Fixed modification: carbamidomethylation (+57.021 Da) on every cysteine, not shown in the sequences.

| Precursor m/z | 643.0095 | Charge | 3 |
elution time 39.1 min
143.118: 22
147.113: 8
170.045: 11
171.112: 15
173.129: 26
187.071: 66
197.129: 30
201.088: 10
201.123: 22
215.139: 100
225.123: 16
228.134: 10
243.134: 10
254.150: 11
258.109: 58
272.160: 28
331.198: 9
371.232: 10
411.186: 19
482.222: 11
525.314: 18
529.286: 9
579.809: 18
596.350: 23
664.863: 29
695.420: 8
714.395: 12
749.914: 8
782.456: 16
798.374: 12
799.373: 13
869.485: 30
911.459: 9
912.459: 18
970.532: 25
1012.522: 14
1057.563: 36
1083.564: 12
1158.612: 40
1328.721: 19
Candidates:
#1 EIGEAVGLTSTSSVAHQLK, very strong
Mods: none
Molecular formula: C82H139N23O30
Theoretical neutral mass: 1926.0058 Da
Mass error: +0.4 ppm
Share of listed intensity explained: 78%
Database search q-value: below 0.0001
Protein match: LexA repressor (lexA, Q0RDY1)
Position in protein: 56-74
Protein's organism: Frankia alni
Residues the ladder does not order: E1-I2, G3-E4, G7-L8, H16-L18
Identified fragments:
143.118  internal IG-CO
147.113  y1
171.112  internal IG
187.071  internal GE
201.088  internal EA
215.139  a2
225.123  b2-H2O
228.134  internal AVG
243.134  b2
258.109  internal GEA
272.160  a3
371.232  y3-NH3
411.186  b4-H2O
482.222  b5-H2O
525.314  y4
529.286  y10(2+)
579.809  y11(2+)
596.350  y5
664.863  y13(2+)
695.420  y6
714.395  y14(2+)
749.914  y15(2+)
782.456  y7
869.485  y8
970.532  y9
1057.563  y10
1158.612  y11
1328.721  y13

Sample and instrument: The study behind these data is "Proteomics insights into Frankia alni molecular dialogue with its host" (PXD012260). The origin of the sample is Frankia alni ACN14a. Conditions of this sample: strain: ACN14a. Proteolysis: trypsin. For these measurements the instrument was Q Exactive.